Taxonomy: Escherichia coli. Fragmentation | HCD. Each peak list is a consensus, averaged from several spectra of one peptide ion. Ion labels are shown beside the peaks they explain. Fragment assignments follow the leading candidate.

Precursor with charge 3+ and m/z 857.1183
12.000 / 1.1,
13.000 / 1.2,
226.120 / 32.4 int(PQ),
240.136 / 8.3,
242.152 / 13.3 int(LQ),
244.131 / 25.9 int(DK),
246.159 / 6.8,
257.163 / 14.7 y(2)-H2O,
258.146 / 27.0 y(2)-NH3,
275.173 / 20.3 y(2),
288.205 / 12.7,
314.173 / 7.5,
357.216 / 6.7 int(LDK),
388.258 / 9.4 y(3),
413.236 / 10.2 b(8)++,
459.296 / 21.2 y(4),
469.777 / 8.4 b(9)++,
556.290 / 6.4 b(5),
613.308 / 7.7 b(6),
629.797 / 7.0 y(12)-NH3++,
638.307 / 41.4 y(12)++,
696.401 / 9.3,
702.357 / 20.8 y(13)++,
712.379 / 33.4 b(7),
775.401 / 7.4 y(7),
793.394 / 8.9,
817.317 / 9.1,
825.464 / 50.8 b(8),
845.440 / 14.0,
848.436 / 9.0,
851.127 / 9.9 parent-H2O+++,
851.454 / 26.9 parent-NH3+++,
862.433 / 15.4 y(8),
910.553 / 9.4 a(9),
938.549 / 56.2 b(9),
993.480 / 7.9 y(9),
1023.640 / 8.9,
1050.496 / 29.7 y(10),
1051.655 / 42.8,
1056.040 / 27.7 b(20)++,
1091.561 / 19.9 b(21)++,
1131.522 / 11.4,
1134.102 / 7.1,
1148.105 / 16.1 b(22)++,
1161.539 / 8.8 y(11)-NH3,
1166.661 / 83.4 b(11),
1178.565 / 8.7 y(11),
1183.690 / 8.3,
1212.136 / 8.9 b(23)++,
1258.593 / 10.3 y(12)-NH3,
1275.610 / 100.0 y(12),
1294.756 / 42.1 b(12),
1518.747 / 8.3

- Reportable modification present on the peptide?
  None.

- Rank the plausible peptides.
  1. GRDINGVLLLDKPQGMSSNDALQK - 0.99

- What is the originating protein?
  tRNA pseudouridine synthase B (truB, P60340), residues 8 to 31.

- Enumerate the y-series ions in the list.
  y2, y3, y4, y7, y8, y9, y10, y11, y12 and y13.

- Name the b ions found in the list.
  b5, b6, b7, b8, b9, b11, b12, b20, b21, b22 and b23.